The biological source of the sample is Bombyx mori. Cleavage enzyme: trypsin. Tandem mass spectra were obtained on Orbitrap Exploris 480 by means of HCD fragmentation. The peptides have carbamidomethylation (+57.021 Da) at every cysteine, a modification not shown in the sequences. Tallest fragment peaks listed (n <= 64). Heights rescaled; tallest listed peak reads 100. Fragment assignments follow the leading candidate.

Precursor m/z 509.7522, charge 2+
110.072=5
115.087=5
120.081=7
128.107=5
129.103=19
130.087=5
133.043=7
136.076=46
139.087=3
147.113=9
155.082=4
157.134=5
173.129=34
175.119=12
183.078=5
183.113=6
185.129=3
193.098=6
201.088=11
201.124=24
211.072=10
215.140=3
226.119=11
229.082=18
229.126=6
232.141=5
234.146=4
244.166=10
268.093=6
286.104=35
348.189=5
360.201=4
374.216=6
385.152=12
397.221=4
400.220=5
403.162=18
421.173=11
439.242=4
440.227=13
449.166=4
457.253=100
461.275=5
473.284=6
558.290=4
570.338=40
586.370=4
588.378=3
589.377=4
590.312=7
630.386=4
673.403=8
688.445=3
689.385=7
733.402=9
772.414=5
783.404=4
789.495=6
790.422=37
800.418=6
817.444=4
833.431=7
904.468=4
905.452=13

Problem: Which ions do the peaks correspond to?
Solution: 136.076 Y immonium | 175.119 y1 | 201.088 a2 | 211.072 b2-H2O | 226.119 PQ internal | 229.082 b2 | 232.141 y2 | 268.093 b3-H2O | 286.104 b3 | 360.201 y3 | 421.173 a4 | 439.242 y4-H2O | 440.227 y4-NH3 | 449.166 b4 | 457.253 y4 | 570.338 y5 | 733.402 y6 | 790.422 y7 | 905.452 y8

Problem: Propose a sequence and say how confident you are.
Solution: [Acetyl]-ADGYLPQGR, 85%

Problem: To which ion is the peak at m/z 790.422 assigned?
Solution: That's y7 at m/z 790.422, in other words the last 7 residues (GYLPQGR), charge 1+.

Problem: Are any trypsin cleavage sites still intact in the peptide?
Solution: The peptide contains none.

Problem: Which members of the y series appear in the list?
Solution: y1, y2, y3, y4, y5, y6, y7 and y8.